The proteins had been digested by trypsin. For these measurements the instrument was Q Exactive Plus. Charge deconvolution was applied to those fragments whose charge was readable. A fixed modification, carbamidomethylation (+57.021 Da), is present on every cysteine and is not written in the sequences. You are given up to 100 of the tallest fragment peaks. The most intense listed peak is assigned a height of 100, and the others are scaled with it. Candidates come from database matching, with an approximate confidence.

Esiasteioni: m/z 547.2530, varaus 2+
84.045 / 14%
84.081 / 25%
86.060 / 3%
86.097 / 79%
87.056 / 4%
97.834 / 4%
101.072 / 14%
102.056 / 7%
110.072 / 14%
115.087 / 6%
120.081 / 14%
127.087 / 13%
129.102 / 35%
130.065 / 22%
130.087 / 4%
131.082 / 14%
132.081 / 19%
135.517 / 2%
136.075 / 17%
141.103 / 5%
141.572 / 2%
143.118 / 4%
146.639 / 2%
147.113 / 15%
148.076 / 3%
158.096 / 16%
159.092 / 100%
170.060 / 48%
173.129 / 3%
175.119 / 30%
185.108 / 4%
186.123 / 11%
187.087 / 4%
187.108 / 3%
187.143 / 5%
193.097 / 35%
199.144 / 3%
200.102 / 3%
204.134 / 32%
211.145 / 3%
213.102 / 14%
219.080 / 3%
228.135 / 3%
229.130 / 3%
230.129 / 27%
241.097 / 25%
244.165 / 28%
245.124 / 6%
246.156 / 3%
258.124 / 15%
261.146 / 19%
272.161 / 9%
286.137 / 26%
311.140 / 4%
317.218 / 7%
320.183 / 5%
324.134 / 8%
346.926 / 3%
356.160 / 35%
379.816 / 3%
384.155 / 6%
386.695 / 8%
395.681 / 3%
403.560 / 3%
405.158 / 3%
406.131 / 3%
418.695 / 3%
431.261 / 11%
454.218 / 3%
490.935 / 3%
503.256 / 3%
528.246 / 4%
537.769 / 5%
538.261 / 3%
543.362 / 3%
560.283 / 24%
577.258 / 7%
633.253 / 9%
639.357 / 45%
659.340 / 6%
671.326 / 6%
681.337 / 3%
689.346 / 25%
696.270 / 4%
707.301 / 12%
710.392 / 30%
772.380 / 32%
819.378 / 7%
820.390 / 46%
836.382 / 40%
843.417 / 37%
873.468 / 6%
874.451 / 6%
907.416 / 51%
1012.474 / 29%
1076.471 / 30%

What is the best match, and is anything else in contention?
1) WAM(+15.99)EENLGK [firm, 99%]

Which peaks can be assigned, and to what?
84.05: Imm-E-H2O, 84.08: Imm-K-NH3, 86.10: Imm-L/I, 87.06: Imm-N, 102.06: Imm-E, 129.10: y1-H2O, 130.09: y1-NH3, 147.11: y1, 159.09: Imm-W, 186.12: y2-H2O, 187.11: y2-NH3, 204.13: y2, 230.13: a2, 258.12: b2, 317.22: y3, 386.70: y7-CH4SO++, 405.16: b3, 406.13: internal-M(+15.99)EE, 418.70: y7++, 431.26: y4, 454.22: y8++, 689.35: y6, 772.38: y7-CH4SO, 836.38: y7, 843.42: y8-CH4SO, 907.42: y8

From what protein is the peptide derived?
Acyl-coenzyme A dehydrogenase (fadE, A0A069QBH9), residues 650 to 658 (not unique: other genes encoding it, 4).

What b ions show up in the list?
b2 and b3.

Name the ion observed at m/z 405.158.
mz=405.158; ion=b3; description=the first 3 residues (WAM), charge 1+